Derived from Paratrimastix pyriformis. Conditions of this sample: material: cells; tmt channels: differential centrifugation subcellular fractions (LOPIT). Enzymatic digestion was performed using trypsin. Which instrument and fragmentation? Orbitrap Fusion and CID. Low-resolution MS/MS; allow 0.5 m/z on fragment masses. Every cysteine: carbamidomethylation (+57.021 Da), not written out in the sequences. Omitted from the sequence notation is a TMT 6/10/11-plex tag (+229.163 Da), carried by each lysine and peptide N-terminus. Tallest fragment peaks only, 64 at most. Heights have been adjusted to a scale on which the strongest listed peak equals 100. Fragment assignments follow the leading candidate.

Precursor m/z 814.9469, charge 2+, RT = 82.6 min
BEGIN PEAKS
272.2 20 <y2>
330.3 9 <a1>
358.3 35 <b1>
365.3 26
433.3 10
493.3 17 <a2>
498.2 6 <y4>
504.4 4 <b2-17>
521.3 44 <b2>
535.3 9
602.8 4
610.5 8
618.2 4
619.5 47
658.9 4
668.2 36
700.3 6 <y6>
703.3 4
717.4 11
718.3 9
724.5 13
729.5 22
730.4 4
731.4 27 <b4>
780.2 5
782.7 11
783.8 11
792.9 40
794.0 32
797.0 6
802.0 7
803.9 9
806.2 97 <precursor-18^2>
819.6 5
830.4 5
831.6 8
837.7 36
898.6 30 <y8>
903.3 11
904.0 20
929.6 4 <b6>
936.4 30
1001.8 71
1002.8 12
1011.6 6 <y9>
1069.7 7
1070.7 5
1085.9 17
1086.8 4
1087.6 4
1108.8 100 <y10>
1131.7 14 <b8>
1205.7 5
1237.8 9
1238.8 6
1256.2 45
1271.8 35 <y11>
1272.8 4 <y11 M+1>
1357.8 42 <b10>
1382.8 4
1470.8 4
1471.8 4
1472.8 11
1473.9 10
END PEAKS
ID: QYPLPTTTPEPR, 99%
Modified residues: only the fixed ones
Formula: C71[13C]4H118N17[15N]O22
Precursor error: +1.2 ppm
Bonds covered: 7 of 11
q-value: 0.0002
Species: Paratrimastix pyriformis